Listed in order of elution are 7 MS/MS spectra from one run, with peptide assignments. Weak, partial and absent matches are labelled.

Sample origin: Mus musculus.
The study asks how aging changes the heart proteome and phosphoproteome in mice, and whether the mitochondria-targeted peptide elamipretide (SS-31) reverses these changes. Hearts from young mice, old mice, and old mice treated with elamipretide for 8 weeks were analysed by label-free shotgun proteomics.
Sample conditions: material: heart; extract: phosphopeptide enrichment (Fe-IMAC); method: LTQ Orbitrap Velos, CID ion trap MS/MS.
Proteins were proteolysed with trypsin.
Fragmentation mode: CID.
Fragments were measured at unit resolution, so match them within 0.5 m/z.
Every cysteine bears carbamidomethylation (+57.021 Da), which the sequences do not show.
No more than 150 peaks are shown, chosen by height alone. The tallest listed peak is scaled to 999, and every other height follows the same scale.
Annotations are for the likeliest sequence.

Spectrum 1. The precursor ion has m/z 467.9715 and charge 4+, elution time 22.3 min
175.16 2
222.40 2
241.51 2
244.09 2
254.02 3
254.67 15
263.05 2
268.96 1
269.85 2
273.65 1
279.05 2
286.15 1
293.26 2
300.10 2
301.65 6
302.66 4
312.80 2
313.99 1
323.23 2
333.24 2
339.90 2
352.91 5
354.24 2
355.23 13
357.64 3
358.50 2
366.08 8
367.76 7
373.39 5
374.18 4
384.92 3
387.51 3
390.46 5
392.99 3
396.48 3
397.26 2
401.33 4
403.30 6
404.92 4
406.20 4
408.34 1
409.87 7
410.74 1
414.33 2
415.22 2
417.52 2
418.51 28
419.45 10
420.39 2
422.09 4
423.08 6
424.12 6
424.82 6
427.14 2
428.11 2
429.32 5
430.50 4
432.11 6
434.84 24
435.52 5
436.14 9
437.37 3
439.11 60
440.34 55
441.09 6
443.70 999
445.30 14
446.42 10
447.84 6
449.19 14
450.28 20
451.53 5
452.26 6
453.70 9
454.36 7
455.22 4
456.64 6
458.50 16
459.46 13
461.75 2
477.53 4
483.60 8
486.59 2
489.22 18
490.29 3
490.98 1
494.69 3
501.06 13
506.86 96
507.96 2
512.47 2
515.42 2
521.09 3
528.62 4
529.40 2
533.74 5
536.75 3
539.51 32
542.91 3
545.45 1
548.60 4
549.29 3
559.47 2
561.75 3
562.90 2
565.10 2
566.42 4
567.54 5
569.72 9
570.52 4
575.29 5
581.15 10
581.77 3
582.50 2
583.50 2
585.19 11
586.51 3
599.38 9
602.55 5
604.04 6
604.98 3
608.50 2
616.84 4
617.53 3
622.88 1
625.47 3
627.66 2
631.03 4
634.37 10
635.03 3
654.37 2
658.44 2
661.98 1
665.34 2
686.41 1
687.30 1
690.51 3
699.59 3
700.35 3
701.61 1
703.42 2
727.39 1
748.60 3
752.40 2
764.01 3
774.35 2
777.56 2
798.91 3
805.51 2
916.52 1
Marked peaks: 434.84: y11-H3PO4^3+ | 506.86: y13-H3PO4^3+ | 443.70: precursor-H3PO4^4+
ID: RPSES[+79.9663]DKEEELDKVK
Posterior probability: 30%
Alternatives: RPS[+79.9663]ESDKEEELDKVK [25%]

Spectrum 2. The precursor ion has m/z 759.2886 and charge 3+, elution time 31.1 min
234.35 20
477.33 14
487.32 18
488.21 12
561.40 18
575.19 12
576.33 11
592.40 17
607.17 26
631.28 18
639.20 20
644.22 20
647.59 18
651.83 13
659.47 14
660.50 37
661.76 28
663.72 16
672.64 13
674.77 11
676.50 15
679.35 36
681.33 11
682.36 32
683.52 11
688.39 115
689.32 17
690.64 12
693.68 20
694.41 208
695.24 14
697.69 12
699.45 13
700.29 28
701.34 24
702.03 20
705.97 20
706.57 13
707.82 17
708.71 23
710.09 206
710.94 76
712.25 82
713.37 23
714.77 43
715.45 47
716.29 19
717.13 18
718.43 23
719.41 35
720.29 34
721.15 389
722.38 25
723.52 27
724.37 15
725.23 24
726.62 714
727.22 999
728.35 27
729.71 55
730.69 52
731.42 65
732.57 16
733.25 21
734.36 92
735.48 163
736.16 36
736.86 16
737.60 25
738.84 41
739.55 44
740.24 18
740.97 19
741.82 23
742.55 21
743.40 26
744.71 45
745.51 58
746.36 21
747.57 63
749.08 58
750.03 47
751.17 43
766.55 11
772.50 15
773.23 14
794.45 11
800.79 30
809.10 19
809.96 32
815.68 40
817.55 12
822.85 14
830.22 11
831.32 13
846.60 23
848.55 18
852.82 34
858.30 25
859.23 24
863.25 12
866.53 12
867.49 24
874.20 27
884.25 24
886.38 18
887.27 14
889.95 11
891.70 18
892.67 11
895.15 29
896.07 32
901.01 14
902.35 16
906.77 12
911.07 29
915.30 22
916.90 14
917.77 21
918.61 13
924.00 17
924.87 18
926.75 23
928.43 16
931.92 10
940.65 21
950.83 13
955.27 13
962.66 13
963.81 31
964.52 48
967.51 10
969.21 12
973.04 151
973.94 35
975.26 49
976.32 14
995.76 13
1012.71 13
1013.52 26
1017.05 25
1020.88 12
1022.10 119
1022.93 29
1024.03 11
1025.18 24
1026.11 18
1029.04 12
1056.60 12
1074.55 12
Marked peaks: 721.15: y6 | 1022.10: b16^2+ | 973.04: b16-H3PO4^2+ | 726.62: precursor-H3PO4^3+
ID: KTS[+79.9663]FDENDS[+79.9663]EELEDKDSK
Posterior probability: 70%
Alternatives: KT[+79.9663]SFDENDS[+79.9663]EELEDKDSK [20%]

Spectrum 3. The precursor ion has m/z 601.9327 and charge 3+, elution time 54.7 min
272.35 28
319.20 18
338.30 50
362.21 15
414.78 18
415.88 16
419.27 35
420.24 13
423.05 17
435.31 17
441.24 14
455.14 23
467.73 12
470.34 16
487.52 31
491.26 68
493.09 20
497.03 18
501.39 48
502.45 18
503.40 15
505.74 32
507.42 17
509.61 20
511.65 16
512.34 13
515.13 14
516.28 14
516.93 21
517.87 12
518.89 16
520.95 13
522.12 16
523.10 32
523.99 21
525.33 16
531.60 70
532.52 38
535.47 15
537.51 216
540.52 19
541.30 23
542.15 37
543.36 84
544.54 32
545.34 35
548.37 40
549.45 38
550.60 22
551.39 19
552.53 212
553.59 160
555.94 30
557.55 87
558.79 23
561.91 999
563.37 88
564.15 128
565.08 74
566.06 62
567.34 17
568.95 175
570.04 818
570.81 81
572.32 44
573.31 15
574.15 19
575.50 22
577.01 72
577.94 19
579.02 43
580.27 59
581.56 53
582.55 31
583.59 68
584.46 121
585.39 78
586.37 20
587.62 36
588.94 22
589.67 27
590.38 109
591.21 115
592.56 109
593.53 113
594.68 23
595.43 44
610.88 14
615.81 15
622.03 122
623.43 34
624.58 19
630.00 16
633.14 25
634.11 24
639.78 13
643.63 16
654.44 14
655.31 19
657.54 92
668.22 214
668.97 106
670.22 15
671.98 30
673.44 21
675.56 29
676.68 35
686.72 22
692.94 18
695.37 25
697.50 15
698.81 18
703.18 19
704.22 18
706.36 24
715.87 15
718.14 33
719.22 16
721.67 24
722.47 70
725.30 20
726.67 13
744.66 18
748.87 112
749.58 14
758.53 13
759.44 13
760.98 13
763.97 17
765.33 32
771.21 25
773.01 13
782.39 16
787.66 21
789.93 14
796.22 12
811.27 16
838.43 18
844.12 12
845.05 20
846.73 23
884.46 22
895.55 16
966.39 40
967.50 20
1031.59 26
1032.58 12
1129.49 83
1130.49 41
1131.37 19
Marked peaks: 491.26: y4 | 561.91: y5 | 541.30: y10^2+ | 1129.49: b11 | 622.03: b12^2+ | 657.54: b13^2+ | 668.22: y13-H3PO4^2+ | 1130.49: b11 isotope
ID: AGLEQGS[+79.9663]DAGYLAESQK
Posterior probability: 90%

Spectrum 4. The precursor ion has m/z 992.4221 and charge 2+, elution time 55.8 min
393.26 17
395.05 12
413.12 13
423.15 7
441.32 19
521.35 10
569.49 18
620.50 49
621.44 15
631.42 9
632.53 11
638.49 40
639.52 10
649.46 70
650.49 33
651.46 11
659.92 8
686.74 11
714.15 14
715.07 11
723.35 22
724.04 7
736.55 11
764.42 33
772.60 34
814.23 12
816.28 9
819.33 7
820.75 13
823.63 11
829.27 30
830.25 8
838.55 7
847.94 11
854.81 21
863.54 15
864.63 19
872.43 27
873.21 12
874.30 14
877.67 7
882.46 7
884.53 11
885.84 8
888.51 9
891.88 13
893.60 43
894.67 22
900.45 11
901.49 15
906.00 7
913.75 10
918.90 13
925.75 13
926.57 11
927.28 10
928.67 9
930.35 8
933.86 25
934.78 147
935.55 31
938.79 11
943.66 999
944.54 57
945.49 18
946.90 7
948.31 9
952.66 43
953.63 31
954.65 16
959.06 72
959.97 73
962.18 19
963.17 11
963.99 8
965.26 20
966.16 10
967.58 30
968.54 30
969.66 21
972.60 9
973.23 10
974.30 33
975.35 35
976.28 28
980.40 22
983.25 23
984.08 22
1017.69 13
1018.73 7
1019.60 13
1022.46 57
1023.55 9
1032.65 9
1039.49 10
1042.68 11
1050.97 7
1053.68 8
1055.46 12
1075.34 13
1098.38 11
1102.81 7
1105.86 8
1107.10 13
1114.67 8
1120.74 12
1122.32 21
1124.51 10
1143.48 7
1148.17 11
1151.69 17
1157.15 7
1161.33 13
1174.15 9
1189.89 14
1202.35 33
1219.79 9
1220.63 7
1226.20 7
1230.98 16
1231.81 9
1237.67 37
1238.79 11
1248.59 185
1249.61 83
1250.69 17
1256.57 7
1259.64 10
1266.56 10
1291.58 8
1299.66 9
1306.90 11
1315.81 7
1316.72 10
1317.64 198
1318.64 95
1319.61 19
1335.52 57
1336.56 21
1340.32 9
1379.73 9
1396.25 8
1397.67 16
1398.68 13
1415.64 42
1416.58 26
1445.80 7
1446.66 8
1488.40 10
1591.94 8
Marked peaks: 649.46: y5 | 764.42: y6 | 893.60: y7 | 1022.46: y8 | 1248.59: y10 | 1415.64: y11 | 772.60: y12^2+ | 872.43: y14^2+ | 1335.52: b11 | 1317.64: y11-H3PO4 | 638.49: b6-H3PO4 | 1237.67: b11-H3PO4 | 943.66: precursor-H3PO4^2+ | 639.52: b6-H3PO4 isotope | 650.49: y5 isotope | 894.67: y7 isotope | 1023.55: y8 isotope | 1238.79: b11-H3PO4 isotope | 1249.61: y10 isotope | 1318.64: y11-H3PO4 isotope | 1336.56: b11 isotope | 1416.58: y11 isotope
ID: [-17.0265]-QESLKS[+79.9663]PEEEDQQAFR
Posterior probability: 99%

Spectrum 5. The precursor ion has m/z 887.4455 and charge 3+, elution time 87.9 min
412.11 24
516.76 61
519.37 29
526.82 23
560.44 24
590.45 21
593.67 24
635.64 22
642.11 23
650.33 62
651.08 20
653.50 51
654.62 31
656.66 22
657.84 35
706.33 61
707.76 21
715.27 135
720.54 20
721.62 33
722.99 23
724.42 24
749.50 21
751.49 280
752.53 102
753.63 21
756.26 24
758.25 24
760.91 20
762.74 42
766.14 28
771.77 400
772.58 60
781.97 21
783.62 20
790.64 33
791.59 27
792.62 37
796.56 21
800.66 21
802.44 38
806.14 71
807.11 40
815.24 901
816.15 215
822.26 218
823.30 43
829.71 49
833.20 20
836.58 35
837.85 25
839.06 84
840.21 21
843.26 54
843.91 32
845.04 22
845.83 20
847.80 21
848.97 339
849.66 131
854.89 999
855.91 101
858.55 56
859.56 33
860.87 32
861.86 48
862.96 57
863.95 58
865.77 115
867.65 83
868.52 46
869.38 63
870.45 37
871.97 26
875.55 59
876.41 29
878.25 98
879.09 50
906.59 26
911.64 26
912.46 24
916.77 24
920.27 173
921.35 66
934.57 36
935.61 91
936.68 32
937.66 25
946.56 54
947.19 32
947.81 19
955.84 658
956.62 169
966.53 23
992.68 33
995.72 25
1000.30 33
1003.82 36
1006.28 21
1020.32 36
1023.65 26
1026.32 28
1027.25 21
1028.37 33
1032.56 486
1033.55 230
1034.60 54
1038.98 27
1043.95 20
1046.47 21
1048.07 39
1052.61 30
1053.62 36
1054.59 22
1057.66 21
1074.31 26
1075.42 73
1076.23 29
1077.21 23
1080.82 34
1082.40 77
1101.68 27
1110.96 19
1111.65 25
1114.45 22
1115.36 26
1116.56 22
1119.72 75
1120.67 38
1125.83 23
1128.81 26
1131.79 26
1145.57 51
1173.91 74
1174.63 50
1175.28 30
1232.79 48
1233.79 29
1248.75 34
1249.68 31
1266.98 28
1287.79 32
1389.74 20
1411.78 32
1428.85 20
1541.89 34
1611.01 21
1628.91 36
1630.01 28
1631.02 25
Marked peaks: 751.49: y6 | 935.61: y8 | 1032.56: y9 | 1119.72: y10 | 1232.79: y11 | 1428.85: b13 | 715.27: b13^2+ | 1541.89: b14 | 771.77: b14^2+ | 1628.91: b15 | 815.24: b15^2+ | 920.27: b17^2+ | 955.84: b18^2+ | 653.50: y6-H3PO4 | 934.57: y9-H3PO4 | 1101.68: y10-H2O | 839.06: y23-H2O^3+ | 1082.40: b21-H3PO4^2+ | 854.89: precursor-H3PO4^3+ | 752.53: y6 isotope | 936.68: y8 isotope | 1033.55: y9 isotope | 1120.67: y10 isotope | 1233.79: y11 isotope | 1630.01: b15 isotope
ID: KADGPRPSLDYVELSPLAPSS[+79.9663]PQR
Posterior probability: 80%
Alternatives: KADGPRPSLDYVELSPLAPS[+79.9663]SPQR [15%]

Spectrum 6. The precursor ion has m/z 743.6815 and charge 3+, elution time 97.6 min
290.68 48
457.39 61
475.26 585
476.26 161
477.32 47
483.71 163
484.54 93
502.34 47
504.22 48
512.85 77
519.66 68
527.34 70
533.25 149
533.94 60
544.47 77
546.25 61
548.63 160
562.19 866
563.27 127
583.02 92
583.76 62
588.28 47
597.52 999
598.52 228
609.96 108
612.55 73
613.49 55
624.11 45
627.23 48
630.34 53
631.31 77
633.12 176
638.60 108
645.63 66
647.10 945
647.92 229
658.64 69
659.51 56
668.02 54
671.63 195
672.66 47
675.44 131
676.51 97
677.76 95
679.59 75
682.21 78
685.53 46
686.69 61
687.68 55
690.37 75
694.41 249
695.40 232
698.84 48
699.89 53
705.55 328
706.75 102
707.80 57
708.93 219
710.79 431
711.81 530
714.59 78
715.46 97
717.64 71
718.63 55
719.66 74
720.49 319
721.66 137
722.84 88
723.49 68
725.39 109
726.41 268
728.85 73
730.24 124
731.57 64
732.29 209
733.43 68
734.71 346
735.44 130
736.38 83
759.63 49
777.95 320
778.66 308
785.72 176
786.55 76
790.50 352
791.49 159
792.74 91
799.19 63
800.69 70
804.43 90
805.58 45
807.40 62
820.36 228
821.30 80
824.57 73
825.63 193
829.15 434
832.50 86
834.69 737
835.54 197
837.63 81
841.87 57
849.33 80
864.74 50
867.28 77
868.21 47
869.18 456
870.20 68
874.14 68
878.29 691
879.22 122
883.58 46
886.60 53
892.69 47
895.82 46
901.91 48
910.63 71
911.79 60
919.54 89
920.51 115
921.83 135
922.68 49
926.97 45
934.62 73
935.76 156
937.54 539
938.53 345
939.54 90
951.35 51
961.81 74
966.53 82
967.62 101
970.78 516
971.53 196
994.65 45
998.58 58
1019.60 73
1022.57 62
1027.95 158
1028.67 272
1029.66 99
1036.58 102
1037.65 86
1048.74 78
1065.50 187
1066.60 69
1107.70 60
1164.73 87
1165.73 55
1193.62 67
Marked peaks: 475.26: y4 | 675.44: y6 | 790.50: y7 | 937.54: y8 | 1036.58: y9 | 1107.70: y10 | 1164.73: y11 | 583.02: y11^2+ | 723.49: b7 | 966.53: b10 | 1065.50: b11 | 533.25: b11^2+ | 1193.62: b13 | 597.52: b13^2+ | 647.10: b14^2+ | 720.49: b15^2+ | 777.95: b16^2+ | 834.69: b17^2+ | 878.29: b18^2+ | 970.78: b20^2+ | 920.51: y8-NH3 | 726.41: b8-H3PO4 | 967.62: b11-H3PO4 | 512.85: b12-H3PO4^2+ | 548.63: b13-H3PO4^2+ | 671.63: b15-H3PO4^2+ | 785.72: b17-H3PO4^2+ | 825.63: b17-H2O^2+ | 829.15: b18-H3PO4^2+ | 869.18: b18-H2O^2+ | 921.83: b20-H3PO4^2+ | 562.19: y5 or b12^2+ | 1027.95: b21^2+ or y21-H2O^2+ | 476.26: y4 isotope | 791.49: y7 isotope | 938.53: y8 isotope | 1037.65: y9 isotope | 1066.60: b11 isotope | 1165.73: y11 isotope
ID: RGT[+79.9663]GGVDTAAVGAVFDISNADR
Posterior probability: 55%
Alternatives: RGTGGVDT[+79.9663]AAVGAVFDISNADR [45%]

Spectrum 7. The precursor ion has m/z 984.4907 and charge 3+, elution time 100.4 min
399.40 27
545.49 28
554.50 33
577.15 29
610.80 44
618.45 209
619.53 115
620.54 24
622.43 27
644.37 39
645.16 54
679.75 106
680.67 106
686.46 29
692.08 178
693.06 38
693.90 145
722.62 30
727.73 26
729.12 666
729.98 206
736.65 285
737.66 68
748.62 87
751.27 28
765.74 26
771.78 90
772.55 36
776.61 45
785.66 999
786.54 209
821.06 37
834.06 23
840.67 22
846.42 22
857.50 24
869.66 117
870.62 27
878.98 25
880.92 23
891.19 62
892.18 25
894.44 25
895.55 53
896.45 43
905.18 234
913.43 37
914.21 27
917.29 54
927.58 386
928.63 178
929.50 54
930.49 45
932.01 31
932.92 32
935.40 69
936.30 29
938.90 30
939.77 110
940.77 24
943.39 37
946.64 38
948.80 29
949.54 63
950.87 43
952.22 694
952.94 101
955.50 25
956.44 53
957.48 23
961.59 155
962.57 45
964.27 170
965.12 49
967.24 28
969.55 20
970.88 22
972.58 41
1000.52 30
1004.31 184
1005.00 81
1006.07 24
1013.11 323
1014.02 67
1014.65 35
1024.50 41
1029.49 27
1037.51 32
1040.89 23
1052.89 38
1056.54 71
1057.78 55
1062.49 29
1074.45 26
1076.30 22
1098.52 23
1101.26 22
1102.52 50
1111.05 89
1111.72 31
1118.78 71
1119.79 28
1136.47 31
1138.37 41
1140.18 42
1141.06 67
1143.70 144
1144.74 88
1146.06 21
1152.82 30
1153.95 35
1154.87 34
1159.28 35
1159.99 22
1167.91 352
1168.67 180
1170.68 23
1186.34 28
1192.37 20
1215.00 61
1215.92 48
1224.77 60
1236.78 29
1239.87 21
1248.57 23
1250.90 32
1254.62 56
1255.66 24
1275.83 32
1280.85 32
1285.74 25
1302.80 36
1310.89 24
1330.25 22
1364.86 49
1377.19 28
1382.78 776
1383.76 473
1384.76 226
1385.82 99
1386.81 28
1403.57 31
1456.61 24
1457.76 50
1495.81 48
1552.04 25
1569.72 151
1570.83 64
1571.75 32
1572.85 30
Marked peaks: 618.45: y6 | 927.58: y9 | 1056.54: y10 | 1143.70: y11 | 1285.74: y13 | 1382.78: y14 | 692.08: y14^2+ | 1495.81: y15 | 748.62: y15^2+ | 895.55: b8 | 1024.50: b9 | 729.12: b13^2+ | 1569.72: b14 | 785.66: b14^2+ | 869.66: b16^2+ | 1013.11: b19^2+ | 1111.05: b21^2+ | 1167.91: b22^2+ | 679.75: b13-H3PO4^2+ | 736.65: b14-H3PO4^2+ | 939.77: b18-H2O^2+ | 964.27: b19-H3PO4^2+ | 1004.31: b19-H2O^2+ | 1118.78: b22-H3PO4^2+ | 905.18: b17^2+ or y18-H2O^2+ | 952.22: precursor-H3PO4^3+ | 928.63: y9 isotope | 1144.74: y11 isotope | 1383.76: y14 isotope | 1570.83: b14 isotope
ID: RRGS[+79.9663]GSVDETLFALPAASEPVIPSSAEK
Posterior probability: 40%
Alternatives: RRGSGSVDET[+79.9663]LFALPAASEPVIPSSAEK [30%]; RRGSGS[+79.9663]VDETLFALPAASEPVIPSSAEK [25%]